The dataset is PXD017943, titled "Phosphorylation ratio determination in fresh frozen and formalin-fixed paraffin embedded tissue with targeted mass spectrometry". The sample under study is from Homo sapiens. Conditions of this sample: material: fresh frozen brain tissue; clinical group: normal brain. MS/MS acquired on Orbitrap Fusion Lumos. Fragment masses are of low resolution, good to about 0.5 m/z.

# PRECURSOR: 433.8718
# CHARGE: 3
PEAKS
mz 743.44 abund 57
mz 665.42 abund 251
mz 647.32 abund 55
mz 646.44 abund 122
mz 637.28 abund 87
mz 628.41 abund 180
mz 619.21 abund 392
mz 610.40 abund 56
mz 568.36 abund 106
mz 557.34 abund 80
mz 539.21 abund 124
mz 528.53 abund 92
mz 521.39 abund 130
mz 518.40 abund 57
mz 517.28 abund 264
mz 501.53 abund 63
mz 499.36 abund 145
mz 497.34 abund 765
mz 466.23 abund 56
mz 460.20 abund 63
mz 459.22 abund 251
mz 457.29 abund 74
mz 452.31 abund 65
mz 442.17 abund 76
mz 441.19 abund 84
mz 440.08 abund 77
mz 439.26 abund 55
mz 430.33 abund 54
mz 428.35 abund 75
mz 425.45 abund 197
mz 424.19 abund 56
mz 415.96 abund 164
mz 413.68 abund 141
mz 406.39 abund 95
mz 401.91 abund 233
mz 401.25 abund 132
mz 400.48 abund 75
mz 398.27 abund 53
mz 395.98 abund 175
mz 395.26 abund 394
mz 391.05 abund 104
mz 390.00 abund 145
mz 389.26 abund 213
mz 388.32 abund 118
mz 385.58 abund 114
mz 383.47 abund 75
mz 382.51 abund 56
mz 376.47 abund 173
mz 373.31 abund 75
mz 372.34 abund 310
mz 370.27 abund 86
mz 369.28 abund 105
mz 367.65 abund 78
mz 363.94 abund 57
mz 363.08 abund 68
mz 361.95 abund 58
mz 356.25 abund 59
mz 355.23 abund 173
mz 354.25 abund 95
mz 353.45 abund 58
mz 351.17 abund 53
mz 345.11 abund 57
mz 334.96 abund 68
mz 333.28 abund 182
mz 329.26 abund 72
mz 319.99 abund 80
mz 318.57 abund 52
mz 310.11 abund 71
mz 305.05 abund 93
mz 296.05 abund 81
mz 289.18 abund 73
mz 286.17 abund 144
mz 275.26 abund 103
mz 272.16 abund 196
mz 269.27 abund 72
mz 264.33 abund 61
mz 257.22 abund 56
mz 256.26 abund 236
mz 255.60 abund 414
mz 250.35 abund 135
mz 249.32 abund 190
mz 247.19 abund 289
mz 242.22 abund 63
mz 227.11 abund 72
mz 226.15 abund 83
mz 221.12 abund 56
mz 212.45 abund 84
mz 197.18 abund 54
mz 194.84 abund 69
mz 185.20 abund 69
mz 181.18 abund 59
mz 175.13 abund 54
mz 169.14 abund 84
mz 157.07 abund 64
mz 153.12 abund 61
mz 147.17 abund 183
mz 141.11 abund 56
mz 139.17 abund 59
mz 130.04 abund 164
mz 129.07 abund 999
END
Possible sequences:
#1 KC(+57.02)ST(+79.97)PEEIKK (confidence 0.80)
#2 KC(+57.02)S(+79.97)TPEEIKK (confidence 0.15)
Source protein: Destrin (DSTN, P60981)
Organism: Homo sapiens
Measured neutral mass: 1298.594 Da
Peak assignments (best match):
* 129.07 = y1-18
* 147.17 = y1
* 272.16 = b2-17
* 275.26 = y2
* 289.18 = b2
* 372.34 = y6^2
* 388.32 = y3
* 459.22 = b4-98
* 460.20 = b4-98 iso1
* 497.34 = y8-18^2
* 499.36 = y4-18
* 517.28 = y4
* 518.40 = y4 iso1
* 528.53 = b9-98^2
* 539.21 = b4-18
* 557.34 = b4
* 646.44 = y5
* 647.32 = y5 iso1
* 743.44 = y6